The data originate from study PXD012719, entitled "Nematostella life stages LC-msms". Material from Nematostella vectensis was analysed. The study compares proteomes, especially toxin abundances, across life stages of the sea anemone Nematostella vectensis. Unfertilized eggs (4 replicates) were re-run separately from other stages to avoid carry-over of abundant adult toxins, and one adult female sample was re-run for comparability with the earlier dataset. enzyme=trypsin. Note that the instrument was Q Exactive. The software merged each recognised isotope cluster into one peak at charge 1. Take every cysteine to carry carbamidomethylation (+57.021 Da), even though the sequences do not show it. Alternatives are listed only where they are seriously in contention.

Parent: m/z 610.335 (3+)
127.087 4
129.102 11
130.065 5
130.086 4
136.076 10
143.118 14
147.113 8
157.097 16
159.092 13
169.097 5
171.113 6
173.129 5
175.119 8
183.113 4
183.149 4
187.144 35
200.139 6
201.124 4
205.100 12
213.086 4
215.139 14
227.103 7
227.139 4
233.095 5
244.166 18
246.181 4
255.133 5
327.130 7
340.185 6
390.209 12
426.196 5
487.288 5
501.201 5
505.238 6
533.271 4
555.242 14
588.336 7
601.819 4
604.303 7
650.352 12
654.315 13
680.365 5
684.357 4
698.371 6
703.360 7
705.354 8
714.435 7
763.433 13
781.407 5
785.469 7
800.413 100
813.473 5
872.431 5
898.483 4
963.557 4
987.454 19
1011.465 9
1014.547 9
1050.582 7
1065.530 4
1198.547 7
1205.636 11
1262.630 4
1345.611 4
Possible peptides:
1. TILASETVTIPDNVEVK (90%)
Monoisotopic mass: 1827.9830 Da
Explained intensity: 39%
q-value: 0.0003
Protein match: Large ribosomal subunit protein uL6 (NEMVEDRAFT_v1g242566, A7S3C2)
Location: 3-19
Protein's organism: Nematostella vectensis
Precursor neutral mass: 1827.983 Da
Order not shown by the fragments: T1-I2, L3-V8, T9-I10, N13-E15
Labelled peaks:
* 147.113 = y1
* 246.181 = y2
* 588.336 = y5
* 703.360 = y6
* 800.413 = y7
* 1014.547 = y9
* 215.139 = b2
* 129.102 = y1-H2O
* 130.086 = y1-NH3
* 698.371 = b7-H2O
* 898.483 = b9-H2O
* 187.144 = a2
* 327.130 = internal PDN
* 426.196 = internal PDNV
* 555.242 = internal PDNVE